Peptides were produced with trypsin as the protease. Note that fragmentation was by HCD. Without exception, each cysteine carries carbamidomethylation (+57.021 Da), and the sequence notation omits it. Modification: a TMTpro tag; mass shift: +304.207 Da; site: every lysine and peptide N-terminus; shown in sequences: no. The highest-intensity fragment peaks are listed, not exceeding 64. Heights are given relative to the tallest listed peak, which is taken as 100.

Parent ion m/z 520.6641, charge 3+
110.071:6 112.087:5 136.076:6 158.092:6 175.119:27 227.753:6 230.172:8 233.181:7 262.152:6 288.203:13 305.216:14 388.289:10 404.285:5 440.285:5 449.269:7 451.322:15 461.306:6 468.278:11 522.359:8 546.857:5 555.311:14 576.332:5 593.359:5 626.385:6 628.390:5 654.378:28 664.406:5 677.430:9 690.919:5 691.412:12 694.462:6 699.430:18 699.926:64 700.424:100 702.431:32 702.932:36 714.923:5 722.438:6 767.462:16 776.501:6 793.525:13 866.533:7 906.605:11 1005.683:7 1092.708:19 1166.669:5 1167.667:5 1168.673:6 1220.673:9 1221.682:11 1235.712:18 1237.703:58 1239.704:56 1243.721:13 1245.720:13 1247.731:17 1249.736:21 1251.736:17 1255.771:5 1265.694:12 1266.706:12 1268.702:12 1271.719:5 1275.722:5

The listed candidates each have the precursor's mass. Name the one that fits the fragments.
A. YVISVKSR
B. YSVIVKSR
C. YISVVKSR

B.

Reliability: 99%
Labelled peaks:
mz,ion
112.087,imm R-NH3
136.076,imm Y
158.092,y1-NH3
175.119,y1
262.152,y2
305.216,whole tag
440.285,a1
468.278,b1
546.857,y7(2+)
555.311,b2
626.385,a3
654.378,b3
677.430,y3-NH3
694.462,y3
767.462,b4
776.501,y4-NH3
793.525,y4
866.533,b5
906.605,y5
1005.683,y6
1092.708,y7